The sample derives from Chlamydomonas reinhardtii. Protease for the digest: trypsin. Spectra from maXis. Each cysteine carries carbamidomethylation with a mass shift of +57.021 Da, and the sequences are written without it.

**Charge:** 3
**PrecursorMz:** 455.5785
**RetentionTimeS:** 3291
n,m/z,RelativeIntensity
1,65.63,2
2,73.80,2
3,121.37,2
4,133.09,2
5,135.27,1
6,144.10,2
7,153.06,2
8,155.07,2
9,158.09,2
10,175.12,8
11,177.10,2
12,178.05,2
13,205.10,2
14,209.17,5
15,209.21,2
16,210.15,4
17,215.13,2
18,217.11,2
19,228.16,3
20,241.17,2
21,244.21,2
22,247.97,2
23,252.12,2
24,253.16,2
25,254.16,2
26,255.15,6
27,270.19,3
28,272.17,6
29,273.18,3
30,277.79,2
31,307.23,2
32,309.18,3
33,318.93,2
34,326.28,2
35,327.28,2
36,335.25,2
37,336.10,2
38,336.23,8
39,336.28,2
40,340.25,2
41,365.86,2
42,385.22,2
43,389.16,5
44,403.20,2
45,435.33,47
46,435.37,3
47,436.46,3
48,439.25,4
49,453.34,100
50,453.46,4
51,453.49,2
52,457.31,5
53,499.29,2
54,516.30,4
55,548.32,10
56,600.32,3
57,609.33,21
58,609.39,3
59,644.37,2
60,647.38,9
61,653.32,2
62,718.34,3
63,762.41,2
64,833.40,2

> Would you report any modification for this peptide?
Negative.

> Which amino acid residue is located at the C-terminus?
Arginine (R)

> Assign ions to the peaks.
158.09  y(1)-NH3
175.12  y(1)
177.10  a(2)
205.10  b(2)
254.16  y(2)-H2O
255.15  y(2)-NH3
272.17  y(2)
385.22  int. LRD
516.30  y(8)^2
548.32  y(4)
600.32  y(10)-H2O^2
609.33  y(10)^2
647.38  y(5)
718.34  b(6)
762.41  y(6)

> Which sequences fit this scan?
FGELRDVYIPR
Probability: 99%